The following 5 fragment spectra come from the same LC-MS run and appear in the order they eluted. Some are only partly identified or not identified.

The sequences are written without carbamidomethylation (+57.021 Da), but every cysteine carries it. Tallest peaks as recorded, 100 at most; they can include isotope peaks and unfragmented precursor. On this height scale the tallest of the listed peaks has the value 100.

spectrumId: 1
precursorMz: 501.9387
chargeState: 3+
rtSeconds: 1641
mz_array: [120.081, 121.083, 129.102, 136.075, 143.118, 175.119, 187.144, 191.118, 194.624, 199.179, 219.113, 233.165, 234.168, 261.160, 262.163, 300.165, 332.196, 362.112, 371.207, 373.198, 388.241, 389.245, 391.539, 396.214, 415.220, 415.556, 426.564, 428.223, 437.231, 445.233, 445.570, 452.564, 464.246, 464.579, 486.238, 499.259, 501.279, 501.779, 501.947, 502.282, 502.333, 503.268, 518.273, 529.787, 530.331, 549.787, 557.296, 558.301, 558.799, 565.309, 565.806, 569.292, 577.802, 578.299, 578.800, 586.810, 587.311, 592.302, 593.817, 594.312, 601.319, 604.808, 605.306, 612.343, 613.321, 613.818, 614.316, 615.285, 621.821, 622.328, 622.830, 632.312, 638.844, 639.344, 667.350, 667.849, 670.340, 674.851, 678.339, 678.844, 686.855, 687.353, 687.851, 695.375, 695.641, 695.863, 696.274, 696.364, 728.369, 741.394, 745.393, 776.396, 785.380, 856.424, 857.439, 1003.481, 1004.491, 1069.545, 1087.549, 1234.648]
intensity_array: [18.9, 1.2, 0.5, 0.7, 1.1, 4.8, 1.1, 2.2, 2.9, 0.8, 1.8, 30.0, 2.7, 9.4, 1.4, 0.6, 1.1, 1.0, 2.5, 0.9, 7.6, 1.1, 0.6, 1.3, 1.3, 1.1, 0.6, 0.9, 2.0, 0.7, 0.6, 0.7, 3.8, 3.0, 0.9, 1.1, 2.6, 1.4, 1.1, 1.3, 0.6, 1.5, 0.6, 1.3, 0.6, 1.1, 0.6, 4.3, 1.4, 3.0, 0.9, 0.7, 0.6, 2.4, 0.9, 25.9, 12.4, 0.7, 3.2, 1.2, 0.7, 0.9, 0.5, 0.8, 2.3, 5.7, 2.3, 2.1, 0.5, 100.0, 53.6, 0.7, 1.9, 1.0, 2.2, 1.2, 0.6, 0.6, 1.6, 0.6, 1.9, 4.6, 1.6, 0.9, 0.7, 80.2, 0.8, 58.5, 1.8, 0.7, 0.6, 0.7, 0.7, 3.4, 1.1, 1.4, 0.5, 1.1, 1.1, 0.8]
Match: none found

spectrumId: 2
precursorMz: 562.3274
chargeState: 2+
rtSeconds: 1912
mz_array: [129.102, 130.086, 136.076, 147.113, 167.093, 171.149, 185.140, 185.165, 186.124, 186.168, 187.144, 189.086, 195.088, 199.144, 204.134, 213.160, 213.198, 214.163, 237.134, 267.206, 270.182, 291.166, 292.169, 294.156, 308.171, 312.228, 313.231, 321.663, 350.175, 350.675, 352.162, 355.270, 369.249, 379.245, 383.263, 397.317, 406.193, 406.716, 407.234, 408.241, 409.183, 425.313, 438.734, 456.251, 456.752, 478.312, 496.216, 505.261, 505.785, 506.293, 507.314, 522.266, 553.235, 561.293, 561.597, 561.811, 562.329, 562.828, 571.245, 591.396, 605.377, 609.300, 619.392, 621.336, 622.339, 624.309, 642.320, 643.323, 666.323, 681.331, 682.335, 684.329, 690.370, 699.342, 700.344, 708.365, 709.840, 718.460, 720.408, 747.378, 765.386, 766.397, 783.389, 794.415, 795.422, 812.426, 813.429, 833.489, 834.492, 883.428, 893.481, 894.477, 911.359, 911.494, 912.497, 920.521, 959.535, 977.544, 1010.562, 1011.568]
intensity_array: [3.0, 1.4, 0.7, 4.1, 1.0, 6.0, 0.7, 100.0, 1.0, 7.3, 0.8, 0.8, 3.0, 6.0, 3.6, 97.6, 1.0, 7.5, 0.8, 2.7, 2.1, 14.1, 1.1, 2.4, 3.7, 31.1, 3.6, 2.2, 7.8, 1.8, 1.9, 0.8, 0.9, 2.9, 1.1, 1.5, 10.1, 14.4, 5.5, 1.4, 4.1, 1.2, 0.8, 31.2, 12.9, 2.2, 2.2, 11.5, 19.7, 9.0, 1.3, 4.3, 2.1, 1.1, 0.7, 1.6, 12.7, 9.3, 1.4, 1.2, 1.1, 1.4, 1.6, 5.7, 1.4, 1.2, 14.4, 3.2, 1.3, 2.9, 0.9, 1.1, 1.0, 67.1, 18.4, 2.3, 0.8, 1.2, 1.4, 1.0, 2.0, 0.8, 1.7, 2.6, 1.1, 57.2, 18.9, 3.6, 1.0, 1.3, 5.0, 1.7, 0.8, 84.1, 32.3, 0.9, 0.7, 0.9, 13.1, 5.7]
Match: no confident match

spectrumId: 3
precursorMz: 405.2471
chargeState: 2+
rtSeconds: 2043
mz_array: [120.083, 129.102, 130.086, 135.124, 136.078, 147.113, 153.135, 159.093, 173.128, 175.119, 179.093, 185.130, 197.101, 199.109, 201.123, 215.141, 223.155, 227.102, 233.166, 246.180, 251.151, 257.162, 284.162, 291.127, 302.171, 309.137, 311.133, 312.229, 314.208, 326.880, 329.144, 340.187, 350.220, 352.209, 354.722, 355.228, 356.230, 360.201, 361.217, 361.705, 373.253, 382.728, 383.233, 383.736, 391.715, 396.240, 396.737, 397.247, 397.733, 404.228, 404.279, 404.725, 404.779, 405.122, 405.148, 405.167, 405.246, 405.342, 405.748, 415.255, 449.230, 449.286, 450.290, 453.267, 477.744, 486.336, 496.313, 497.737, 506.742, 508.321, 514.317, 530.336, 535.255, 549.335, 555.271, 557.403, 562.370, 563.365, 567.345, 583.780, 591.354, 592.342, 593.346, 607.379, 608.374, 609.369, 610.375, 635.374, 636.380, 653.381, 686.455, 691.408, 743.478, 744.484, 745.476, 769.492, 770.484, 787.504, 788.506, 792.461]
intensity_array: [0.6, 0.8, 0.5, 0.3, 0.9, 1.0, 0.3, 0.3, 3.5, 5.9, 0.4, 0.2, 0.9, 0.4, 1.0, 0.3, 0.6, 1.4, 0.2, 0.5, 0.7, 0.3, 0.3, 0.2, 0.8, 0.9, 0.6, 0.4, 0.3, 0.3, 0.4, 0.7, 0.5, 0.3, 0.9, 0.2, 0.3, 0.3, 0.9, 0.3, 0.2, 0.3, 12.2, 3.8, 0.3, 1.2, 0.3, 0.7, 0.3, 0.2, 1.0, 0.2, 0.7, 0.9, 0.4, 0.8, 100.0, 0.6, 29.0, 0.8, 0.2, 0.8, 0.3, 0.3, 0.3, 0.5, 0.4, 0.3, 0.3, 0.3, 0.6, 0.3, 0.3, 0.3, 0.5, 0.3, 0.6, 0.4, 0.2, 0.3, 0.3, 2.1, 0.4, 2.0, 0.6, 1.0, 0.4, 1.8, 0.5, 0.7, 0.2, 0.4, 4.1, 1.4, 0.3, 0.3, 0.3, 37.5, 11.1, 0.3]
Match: unassigned

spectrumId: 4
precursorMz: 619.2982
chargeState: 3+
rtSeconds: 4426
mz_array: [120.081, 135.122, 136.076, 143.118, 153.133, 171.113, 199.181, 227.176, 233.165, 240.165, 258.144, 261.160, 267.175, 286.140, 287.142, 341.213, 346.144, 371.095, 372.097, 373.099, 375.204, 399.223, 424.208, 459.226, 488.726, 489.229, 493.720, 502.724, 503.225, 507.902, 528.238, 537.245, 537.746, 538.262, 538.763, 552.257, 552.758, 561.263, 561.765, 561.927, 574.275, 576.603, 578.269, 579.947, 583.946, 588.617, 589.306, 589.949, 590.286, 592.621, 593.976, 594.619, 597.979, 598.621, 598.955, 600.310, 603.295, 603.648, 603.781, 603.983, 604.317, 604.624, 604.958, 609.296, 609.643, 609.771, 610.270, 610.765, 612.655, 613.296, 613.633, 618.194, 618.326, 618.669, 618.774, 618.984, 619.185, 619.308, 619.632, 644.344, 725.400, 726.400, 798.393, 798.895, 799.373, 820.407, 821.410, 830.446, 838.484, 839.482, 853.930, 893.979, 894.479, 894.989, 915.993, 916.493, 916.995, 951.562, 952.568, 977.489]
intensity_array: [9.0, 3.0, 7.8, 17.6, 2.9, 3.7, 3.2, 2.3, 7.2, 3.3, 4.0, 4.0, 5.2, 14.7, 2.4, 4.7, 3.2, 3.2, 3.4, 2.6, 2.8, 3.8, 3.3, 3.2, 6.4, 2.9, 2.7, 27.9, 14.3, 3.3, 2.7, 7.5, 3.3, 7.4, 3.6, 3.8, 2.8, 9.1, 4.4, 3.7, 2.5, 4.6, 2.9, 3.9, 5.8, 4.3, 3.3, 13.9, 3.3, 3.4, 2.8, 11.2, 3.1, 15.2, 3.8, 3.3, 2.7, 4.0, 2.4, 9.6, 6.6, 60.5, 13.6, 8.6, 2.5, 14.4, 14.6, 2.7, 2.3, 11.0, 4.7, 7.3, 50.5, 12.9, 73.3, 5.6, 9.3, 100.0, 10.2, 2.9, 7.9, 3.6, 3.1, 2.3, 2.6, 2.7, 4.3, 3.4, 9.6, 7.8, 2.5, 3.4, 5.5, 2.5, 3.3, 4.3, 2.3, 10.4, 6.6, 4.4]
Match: not identified

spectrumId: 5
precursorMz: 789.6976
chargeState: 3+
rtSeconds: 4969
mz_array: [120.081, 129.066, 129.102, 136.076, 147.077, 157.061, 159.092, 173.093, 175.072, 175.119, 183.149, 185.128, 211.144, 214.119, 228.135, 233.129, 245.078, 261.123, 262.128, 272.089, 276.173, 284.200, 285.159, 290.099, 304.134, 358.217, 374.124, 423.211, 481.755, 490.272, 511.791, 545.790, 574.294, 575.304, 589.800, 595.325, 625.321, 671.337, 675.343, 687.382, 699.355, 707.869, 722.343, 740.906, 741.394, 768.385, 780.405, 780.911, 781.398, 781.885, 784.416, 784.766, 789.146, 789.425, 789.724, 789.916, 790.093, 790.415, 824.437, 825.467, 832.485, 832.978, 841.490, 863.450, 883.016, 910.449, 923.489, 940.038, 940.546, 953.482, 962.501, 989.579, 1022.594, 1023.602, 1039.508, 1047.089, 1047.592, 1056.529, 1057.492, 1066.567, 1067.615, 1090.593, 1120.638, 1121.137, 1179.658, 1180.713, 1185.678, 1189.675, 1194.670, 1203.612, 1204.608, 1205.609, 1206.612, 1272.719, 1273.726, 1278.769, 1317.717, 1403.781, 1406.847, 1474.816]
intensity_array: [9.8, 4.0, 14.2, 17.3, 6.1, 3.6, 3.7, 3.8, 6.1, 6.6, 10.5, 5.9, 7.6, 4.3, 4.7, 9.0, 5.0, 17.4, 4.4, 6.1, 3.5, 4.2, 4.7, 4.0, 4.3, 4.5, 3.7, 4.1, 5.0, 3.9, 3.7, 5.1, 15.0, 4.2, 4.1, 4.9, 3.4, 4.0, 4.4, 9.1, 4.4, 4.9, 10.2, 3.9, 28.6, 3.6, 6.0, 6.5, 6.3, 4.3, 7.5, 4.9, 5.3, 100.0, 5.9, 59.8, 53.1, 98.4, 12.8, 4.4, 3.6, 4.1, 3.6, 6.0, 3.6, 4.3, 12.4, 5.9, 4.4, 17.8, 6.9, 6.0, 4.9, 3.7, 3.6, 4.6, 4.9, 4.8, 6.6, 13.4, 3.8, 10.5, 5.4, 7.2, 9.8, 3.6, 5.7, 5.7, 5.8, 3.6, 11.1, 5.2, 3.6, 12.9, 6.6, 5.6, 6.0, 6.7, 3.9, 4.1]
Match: none found

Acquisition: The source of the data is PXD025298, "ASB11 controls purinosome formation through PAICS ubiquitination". Source organism: Homo sapiens. The study asks how the E3 ligase adaptor ASB11 controls purinosome formation through ubiquitination of the purine synthesis enzyme PAICS. Cells overexpressing ASB11 (heavy SILAC) or an empty vector (light SILAC) were treated with MG132 and mixed, and ubiquitinated peptides were enriched to map ASB11 substrates. Digestion: trypsin. Method used for fragmentation: HCD.